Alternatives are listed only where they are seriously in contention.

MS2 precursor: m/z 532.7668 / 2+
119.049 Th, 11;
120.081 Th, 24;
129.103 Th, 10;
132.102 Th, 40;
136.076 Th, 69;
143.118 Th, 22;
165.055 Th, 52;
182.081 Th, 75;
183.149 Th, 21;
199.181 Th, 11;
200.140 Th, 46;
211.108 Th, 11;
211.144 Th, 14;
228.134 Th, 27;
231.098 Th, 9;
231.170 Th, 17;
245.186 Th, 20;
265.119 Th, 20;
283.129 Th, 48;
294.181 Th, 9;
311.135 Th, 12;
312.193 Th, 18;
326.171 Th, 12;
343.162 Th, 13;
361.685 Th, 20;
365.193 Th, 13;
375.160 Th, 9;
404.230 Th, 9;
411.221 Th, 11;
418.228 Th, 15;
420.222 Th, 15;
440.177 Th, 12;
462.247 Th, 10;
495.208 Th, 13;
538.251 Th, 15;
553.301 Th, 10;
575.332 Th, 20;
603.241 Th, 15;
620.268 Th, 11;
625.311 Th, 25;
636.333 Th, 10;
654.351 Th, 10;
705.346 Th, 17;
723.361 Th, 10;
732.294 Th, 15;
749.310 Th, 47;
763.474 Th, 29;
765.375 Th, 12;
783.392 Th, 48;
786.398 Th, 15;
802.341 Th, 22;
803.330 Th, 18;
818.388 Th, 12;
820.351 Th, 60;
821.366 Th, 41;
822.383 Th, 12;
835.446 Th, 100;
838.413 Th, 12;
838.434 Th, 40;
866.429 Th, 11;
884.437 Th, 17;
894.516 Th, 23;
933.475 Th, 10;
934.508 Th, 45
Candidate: NLDPLTETY-[-0.9840]
Confidence: 99%
Other contenders: none in contention
Modified residues: amidation on the C-terminus
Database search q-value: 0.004
Organism: Homo sapiens
Precursor neutral mass: 1063.519 Da
Assignments: imm Y 136.076; b7 783.392; a2 200.140; b2 228.134; y5 625.311; PLT internal 312.193; b8 884.437; b3 343.162; LDP internal 326.171; b7-18 765.375; b2-17 211.108; b8-18 866.429; b5 553.301; b6-18 636.333; b6 654.351; PLT-18 internal 294.181

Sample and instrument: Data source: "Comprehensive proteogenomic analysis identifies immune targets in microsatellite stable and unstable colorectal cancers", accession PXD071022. Biological source: Homo sapiens. The sample: material: primary tumor tissue (large intestine); clinical group: colorectal adenocarcinoma; extract: HLA class I peptides (W6/32 immunoprecipitation). Data were acquired on peptides that had not been treated with a protease. Tandem mass spectra were obtained on Orbitrap Ascend.